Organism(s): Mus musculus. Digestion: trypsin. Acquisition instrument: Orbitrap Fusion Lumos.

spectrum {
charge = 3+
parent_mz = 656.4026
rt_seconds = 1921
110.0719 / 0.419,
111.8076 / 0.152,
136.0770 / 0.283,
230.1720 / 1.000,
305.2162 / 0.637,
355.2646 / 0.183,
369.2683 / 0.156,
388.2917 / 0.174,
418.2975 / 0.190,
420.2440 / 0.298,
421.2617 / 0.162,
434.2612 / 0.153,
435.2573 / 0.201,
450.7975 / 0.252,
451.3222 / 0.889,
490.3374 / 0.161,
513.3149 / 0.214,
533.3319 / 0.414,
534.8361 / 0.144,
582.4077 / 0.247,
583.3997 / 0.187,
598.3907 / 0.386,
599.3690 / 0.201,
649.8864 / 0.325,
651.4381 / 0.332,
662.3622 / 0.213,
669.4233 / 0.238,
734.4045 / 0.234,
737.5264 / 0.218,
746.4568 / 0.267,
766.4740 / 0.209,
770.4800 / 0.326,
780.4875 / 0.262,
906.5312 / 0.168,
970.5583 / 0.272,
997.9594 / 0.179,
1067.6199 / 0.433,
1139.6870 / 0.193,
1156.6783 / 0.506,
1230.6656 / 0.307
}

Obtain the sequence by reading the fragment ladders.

For precursor m/z 656.4026 and charge 3+: neutral mass 1966.186 Da.

Beginning at water plus a proton (19.018), read the y ions from the C-terminus:
y1 451.3222: +432.3044 = K(+304.21)
y2 598.3907: +147.0685 = F
y3 669.4233: +71.0326 = A
y4 770.4800: +101.0567 = T
y6 970.5583: +200.0783 = a gap consistent with A + E
y7 1067.6199: +97.0616 = P
y8 1230.6656: +163.0457 = Y
From the end of the y ladder to the whole peptide (MH+): 736.53 = K(+304.21) with the terminal +304.21

These steps get as far as [TMTpro]-K[TMTpro]YP<200.0783>TAFK[TMTpro], leaving the gaps open.

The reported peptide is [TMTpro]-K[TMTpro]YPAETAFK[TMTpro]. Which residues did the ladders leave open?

200.0783 = AE (calculated 200.080)
Peptide mass: 1966.171 Da (calculated).

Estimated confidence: very strong
Interpreted peaks:
136.0770 → Imm-Y
305.2162 → whole tag
369.2683 → b1++
450.7975 → b2++
451.3222 → y1
534.8361 → b4++
598.3907 → y2
599.3690 → b5++
649.8864 → b6++
669.4233 → y3
737.5264 → b1
770.4800 → y4
970.5583 → y6
1067.6199 → y7
1230.6656 → y8